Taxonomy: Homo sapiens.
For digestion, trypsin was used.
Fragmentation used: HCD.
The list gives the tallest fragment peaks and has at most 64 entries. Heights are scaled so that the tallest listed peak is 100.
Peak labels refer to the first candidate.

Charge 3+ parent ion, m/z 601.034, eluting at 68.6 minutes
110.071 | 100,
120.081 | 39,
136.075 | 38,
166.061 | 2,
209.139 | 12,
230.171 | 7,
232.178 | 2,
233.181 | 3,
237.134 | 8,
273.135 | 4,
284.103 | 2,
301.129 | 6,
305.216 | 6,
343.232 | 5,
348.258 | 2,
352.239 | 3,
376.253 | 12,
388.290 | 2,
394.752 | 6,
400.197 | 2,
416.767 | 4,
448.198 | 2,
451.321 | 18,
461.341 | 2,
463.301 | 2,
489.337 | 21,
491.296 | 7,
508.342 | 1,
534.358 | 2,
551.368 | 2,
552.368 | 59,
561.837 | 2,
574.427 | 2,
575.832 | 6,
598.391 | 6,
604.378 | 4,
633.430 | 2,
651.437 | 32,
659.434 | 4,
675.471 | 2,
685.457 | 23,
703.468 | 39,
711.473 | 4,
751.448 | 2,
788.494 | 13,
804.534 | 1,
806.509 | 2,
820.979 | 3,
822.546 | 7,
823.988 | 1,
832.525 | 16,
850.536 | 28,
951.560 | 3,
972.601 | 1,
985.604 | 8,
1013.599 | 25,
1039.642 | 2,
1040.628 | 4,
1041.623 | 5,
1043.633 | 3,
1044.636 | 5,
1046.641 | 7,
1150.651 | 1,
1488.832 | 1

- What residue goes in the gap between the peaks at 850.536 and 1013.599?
  A gap of 163.063 fits tyrosine (Y), residue mass 163.063.

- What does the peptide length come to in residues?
  It has 10 residues.

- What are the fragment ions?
  451.321 (y1 +K(+304.21)); 552.368 (y2 +T); 651.437 (y3 +V); 788.494 (y4 +H); 394.752 (y4^2); 951.560 (y5 +Y); 376.253 (b1 +(+304.21)-A); 489.337 (b2 +L); 703.468 (b4 +LT); 850.536 (b5 +F); 1013.599 (b6 +Y); 1150.651 (b7 +H); 575.832 (b7^2); 534.358 (y2-H2O); 633.430 (y3-H2O); 685.457 (b4-H2O); 832.525 (b5-H2O); 348.258 (a1); 461.341 (a2); 574.427 (a3); 675.471 (a4); 822.546 (a5); 985.604 (a6); 209.139 (int(HV-CO)); 237.134 (int(HV)); 273.135 (int(YH-CO)); 301.129 (int(YH)); 400.197 (int(YHV)); 448.198 (int(FYH)); 110.071 (H immonium); 120.081 (F immonium); 136.075 (Y immonium); 305.216 (cleaved tag)

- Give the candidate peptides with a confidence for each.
  * (+304.21)-ALLTFYHVTK(+304.21) (confident, 99%)

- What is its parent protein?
  Importin-11 (IPO11, Q9UI26), residues 147 to 156.

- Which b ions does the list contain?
  b1, b2, b4, b5, b6 and b7.

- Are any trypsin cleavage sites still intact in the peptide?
  None were missed.

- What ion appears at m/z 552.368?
  The peak at m/z 552.368 belongs to y2, i.e. the last 2 residues (TK), charge 1+.